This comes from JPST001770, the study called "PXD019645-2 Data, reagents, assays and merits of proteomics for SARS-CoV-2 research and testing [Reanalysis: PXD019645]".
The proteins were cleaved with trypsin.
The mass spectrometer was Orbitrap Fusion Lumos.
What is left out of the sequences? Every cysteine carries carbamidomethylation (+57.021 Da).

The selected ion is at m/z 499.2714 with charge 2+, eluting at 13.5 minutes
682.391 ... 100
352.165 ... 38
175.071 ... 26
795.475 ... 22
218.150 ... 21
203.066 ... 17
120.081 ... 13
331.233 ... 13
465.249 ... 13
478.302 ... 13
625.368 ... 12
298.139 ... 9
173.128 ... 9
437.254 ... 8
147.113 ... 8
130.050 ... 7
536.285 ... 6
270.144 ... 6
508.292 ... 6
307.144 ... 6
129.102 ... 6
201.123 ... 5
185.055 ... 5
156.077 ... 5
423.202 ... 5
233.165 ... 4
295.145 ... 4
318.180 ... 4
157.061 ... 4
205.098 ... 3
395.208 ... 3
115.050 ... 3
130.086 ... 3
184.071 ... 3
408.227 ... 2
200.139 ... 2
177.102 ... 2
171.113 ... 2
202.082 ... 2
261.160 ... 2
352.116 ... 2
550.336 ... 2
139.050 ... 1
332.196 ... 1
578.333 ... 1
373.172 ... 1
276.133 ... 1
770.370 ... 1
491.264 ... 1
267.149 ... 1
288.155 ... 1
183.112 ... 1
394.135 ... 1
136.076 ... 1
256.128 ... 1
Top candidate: DSIGFFIAK
How sure: 0.99
Mods: none
Precursor error: +0.2 ppm
Share of listed intensity explained: 81%
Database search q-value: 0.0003
Residues whose order the peaks leave open: D1-S2
Assignments:
682.391 y6
352.165 int. GFF
175.071 a2
795.475 y7
218.150 y2
203.066 b2
120.081 imm F
331.233 y3
465.249 int. IGFF
478.302 y4
625.368 y5
298.139 b3-H2O
147.113 y1
129.102 y1-H2O
201.123 y2-NH3
185.055 b2-H2O
233.165 int. FI-CO
295.145 int. FF
318.180 int. IGF
205.098 int. GF
130.086 y1-NH3
408.227 int. FFI
200.139 y2-H2O
177.102 int. GF-CO
171.113 int. IG
261.160 int. FI
332.196 int. FIA
373.172 b4
267.149 int. FF-CO
288.155 a3